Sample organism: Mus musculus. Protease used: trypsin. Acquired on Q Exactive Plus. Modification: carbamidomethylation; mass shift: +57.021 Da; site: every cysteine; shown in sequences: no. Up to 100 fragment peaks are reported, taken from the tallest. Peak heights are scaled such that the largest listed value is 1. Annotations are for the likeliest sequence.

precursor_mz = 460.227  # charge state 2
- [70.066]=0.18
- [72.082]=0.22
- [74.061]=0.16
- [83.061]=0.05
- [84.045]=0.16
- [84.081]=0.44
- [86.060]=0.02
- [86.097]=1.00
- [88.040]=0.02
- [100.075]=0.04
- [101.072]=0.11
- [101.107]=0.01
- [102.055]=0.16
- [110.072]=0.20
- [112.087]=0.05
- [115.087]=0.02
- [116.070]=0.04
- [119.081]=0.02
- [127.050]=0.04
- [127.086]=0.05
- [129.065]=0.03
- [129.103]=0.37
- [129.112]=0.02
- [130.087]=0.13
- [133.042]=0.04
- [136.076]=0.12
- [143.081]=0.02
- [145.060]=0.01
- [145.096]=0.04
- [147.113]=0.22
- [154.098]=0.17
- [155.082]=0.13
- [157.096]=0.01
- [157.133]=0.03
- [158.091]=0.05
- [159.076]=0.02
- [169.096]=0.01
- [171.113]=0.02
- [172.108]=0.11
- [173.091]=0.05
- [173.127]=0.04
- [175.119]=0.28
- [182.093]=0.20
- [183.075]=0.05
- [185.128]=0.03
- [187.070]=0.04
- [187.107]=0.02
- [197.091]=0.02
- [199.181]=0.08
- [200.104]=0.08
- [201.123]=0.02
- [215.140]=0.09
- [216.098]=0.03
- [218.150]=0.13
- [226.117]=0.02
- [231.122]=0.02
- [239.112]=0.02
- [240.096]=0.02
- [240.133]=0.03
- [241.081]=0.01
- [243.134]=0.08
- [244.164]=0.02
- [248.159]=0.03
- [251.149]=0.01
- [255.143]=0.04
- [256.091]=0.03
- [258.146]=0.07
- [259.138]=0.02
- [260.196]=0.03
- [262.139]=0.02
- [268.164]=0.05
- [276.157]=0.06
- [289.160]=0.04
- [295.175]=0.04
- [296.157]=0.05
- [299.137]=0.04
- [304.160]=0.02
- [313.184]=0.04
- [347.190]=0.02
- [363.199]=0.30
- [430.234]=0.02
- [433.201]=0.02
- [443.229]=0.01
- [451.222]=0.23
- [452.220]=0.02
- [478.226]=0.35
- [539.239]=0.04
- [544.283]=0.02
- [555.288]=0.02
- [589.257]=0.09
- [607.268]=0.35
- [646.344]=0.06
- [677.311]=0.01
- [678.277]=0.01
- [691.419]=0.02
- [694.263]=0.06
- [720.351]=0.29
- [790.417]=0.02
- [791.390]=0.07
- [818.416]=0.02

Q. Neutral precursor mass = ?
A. By the relation M = (m/z − 1.00728) × 2, M is 918.439 Da.

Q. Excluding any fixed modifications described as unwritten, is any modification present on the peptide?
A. No modification to report.

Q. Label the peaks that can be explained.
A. 175.119: y1, 363.199: y3, 478.226: y4, 607.268: y5, 720.351: y6, 791.390: y7, 200.104: b2, 313.184: b3, 158.091: y1-NH3, 259.138: y2-NH3, 589.257: y5-H2O, 182.093: b2-H2O, 183.075: b2-NH3, 295.175: b3-H2O, 296.157: b3-NH3, 101.072: a1, 172.108: a2, 451.222: precursor-H2O++, 157.133: internal AL-CO, 185.128: internal AL, 215.140: internal LE-CO, 243.134: internal LE, 74.061: immonium T, 84.045: immonium E-H2O, 86.097: immonium L/I, 88.040: immonium D, 102.055: immonium E, 112.087: immonium R-NH3, 129.112: immonium R

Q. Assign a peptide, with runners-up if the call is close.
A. QALEDSTR
Confidence: 99%

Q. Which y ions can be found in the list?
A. y1, y3, y4, y5, y6 and y7.